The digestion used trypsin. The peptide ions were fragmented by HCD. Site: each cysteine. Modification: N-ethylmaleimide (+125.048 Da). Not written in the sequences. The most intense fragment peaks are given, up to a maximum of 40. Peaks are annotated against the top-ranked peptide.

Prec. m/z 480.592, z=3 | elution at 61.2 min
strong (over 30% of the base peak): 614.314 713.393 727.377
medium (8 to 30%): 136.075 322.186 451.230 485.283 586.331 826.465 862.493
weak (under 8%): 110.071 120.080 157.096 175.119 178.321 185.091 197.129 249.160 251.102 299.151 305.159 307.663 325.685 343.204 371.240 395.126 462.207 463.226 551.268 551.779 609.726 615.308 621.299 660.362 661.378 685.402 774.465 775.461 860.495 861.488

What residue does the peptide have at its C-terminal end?
The residue is arginine (R).

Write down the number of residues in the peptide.
11 residues in total.

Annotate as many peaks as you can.
175.119 → y1
322.186 → y2
451.230 → y3
727.377 → y5
371.240 → b3
485.283 → b4
307.663 → b5(2+)
713.393 → b6
305.159 → y2-NH3
299.151 → b5-NH3(2+)
685.402 → a6
120.080 → immonium F
136.075 → immonium Y

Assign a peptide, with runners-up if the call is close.
#1 RTINEVLYEFR [99%]

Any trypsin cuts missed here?
Cleavage was missed after R1, for a total of 1.

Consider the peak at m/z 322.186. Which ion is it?
m/z 322.186 is due to y2, that is, the last 2 residues (FR), charge 1+.

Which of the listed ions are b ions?
b3, b4, b5 and b6.

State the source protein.
NADPH-dependent diflavin oxidoreductase 1 (TAH18, A0A511KMC4, Rhodotorula toruloides), residues 370 to 380; the same sequence is also encoded elsewhere (other genes: 1).